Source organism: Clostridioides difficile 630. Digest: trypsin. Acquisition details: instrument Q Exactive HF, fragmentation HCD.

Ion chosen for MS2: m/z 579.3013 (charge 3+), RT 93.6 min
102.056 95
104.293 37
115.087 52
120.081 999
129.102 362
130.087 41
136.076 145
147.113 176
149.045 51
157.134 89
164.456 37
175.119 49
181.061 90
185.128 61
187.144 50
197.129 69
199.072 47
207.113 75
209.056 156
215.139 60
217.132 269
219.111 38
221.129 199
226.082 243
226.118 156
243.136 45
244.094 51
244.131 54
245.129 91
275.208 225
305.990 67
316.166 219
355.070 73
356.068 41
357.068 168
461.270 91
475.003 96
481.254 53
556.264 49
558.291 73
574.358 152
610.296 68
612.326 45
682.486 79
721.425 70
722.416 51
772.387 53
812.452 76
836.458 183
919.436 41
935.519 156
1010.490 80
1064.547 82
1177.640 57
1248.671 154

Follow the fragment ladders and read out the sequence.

The neutral mass of the precursor (m/z 579.3013, 3+) is 1734.882 Da.

The y ions, taken from the C-terminus, build up from water plus a proton (19.018):
y1 147.113: +128.095 = K
y2 275.208: +128.095 = K
y? 461.270: +186.062 = a gap that fits W, or A + D, or E + G (order open)
y? 574.358: +113.088 = L/I
y? 721.425: +147.067 = F
y? 836.458: +115.033 = D
y? 935.519: +99.061 = V
y? 1064.547: +129.028 = E
y? 1177.640: +113.093 = L/I
y? 1248.671: +71.031 = A
How far from the last y ion to MH+? 487.22 = an unassigned stretch

These steps get as far as (487.22 Da)ALEVDFL(186.062 Da)KK, leaving the gaps open. Mass does not tell L from I, so L stands for either.

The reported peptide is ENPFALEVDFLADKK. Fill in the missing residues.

The gap of 487.22 is ENPF, calculated 487.207.
The gap of 186.062 is AD, calculated 186.064.
Whole peptide: calculated 1734.883 Da, measured 1734.882.

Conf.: very high
Fragment ions: a1 = 102.06 | imm F = 120.08 | y1-H2O = 129.10 | y1-NH3 = 130.09 | y1 = 147.11 | int AL-CO = 157.13 | int AL = 185.13 | int LE-CO = 215.14 | int PF-CO = 217.13 | int FA = 219.11 | b2-H2O = 226.08 | int LE = 243.14 | b2 = 244.09 | int DK = 244.13 | int PF = 245.13 | y2 = 275.21 | int PFA = 316.17 | y4 = 461.27 | int PFALE = 558.29 | y5 = 574.36 | y6 = 721.43 | y7 = 836.46 | y8 = 935.52 | y9 = 1064.55 | y10 = 1177.64 | y11 = 1248.67